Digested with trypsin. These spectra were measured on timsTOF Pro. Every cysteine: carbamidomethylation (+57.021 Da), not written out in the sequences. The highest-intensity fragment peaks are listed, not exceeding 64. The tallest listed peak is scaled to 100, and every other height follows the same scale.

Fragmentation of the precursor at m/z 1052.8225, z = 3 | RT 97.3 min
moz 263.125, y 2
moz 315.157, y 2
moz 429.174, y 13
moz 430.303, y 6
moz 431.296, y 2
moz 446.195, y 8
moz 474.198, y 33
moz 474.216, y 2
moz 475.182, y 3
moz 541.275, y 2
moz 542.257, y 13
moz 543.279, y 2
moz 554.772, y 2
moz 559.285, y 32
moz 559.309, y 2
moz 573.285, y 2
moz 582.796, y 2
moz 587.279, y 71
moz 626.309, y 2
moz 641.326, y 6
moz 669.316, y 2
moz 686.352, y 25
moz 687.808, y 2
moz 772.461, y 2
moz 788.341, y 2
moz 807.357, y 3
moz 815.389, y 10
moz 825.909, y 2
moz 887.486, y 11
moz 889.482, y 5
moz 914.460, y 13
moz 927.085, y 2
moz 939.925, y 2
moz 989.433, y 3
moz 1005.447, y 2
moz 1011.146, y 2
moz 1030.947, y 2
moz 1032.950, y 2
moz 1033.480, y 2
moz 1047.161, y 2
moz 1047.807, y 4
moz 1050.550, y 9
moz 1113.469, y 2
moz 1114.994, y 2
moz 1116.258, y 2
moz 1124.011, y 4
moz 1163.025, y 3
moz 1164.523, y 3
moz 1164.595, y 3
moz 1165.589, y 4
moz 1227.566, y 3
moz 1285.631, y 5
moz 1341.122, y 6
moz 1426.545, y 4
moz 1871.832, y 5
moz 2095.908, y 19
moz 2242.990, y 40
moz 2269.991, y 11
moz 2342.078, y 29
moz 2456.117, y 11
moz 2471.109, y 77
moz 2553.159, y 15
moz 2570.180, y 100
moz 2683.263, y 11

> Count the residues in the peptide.
Number of residues: 27.

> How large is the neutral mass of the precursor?
First m/z − 1.00728, then × 3: 3155.446 Da.

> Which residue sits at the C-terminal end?
K, that is, lysine.

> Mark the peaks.
y4 at 430.303 | y7 at 772.461 | y8 at 887.486 | y9 at 1050.550 | y10 at 1164.595 | y10²⁺ at 582.796 | y11²⁺ at 626.309 | y16 at 1871.832 | y18 at 2095.908 | y19 at 2242.990 | y20 at 2342.078 | y21 at 2471.109 | y22 at 2570.180 | y23 at 2683.263 | b4 at 474.198 | b5 at 587.279 | b6 at 686.352 | b7 at 815.389 | b8 at 914.460 | b11 at 1285.631 | b19 at 2269.991 | y20-NH3²⁺ at 1163.025 | y21-NH3²⁺ at 1227.566 | y22-NH3 at 2553.159 | b6-NH3 at 669.316 | a5 at 559.285 | precursor-NH3³⁺ at 1047.161 | y10+i at 1165.589

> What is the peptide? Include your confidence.
[-17.0265]-QTFNIVEVFSHPDFCTSNYDNDIALVK [0.99]

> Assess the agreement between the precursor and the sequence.
Theoretical m/z 1052.8255; mass error -2.8 ppm.